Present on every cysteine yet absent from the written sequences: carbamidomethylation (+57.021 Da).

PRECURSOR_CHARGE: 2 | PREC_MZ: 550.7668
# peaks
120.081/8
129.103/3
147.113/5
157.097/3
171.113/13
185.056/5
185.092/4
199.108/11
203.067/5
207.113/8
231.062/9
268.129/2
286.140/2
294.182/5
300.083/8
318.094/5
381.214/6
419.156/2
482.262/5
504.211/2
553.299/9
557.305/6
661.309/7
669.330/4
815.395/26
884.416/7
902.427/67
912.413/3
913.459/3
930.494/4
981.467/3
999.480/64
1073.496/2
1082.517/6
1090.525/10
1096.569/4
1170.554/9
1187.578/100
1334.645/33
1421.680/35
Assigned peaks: {"902.427": "y(8)", "999.480": "y(9)", "815.395": "y(7)", "171.113": "a(2)", "199.108": "b(2)", "553.299": "y(5)", "120.081": "imm. F", "884.416": "y(8)-H2O", "381.214": "y(3)", "482.262": "y(4)", "147.113": "y(1)", "294.182": "y(2)", "185.092": "internal-PS", "157.097": "internal-PS-CO", "129.103": "y(1)-H2O", "981.467": "y(9)-H2O", "286.140": "b(3)", "268.129": "b(3)-H2O"}
Sequence: TPSFDATSFK
ID confidence: 0.99
Also possible: nothing close
Mods: none; Molecular formula: C50H73N11O17; Monoisotopic mass: 1099.5186 Da; Precursor error: +0.4 ppm; Protein's organism: Trichoplusia ni; Residues whose order the peaks leave open: F4-D5

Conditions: Organisms in this study: Spodoptera frugiperda and Trichoplusia ni. The sample: strain: High Five; material: cells; extract: tryptic peptides, high pH reversed-phase prefractionated; method: MaxQuant Andromeda peak list, HCD FTMS. The digestion used trypsin. Fragments with a clear isotope pattern were recalculated as singly charged ions.